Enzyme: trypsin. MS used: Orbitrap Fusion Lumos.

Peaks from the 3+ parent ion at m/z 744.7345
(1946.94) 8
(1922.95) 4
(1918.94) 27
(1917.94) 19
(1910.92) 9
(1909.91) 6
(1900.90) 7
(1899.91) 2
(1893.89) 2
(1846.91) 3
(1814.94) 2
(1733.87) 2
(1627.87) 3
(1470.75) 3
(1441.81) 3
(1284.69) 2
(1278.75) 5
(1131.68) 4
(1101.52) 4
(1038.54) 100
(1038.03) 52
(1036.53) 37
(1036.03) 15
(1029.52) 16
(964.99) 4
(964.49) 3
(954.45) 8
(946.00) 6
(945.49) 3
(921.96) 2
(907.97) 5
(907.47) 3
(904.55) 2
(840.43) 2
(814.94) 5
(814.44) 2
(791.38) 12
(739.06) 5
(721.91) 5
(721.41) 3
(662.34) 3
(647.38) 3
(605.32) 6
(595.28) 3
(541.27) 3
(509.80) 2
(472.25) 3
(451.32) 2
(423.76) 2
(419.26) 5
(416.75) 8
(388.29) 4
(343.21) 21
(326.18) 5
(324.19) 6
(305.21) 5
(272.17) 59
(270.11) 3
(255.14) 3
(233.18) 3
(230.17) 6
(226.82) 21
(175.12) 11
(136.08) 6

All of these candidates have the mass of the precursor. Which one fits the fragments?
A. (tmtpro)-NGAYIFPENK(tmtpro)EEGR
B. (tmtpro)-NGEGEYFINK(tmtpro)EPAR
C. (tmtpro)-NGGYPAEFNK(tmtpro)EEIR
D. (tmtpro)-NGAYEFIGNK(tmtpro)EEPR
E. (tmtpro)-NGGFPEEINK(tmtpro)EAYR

The peptide is (tmtpro)-NGEGEYFINK(tmtpro)EPAR (B).

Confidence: 0.95
Peak assignments: 175.12 y_1, 343.21 y_3, 472.25 y_4, 904.55 y_5, 509.80 y_6++, 1131.68 y_7, 1278.75 y_8, 1441.81 y_9, 721.41 y_9++, 1627.87 y_11, 814.44 y_11++, 907.47 y_13++, 419.26 b_1, 605.32 b_3, 662.34 b_4, 791.38 b_5, 954.45 b_6, 1101.52 b_7, 945.49 b_11++, 326.18 y_3-NH3, 739.06 precursor-NH3+++, 136.08 imm Y, 305.21 tag ion, 721.91 y_9++ M+1, 814.94 y_11++ M+1, 907.97 y_13++ M+1, 946.00 b_11++ M+1